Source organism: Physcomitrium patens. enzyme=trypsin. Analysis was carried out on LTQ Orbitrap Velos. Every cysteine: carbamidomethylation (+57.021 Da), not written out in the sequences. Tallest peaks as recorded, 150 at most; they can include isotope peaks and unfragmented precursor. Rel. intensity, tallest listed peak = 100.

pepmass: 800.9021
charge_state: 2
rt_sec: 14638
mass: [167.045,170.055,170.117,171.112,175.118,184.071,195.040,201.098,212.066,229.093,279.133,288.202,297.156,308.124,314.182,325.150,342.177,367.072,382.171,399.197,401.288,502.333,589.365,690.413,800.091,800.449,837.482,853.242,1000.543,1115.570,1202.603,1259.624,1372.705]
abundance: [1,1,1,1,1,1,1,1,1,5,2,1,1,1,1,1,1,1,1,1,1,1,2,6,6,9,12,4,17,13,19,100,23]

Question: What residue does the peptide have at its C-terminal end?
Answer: R (arginine).

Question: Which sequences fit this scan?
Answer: NNIGSDYFTSTLLR
How sure: 0.99

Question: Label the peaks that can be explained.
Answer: 171.112 (internal IG); 175.118 (y1); 201.098 (a2); 212.066 (b2-NH3); 229.093 (b2); 288.202 (y2); 314.182 (a3); 325.150 (b3-NH3); 342.177 (b3); 382.171 (b4-NH3); 399.197 (b4); 401.288 (y3); 502.333 (y4); 589.365 (y5); 690.413 (y6); 837.482 (y7); 1000.543 (y8); 1115.570 (y9); 1202.603 (y10); 1259.624 (y11); 1372.705 (y12)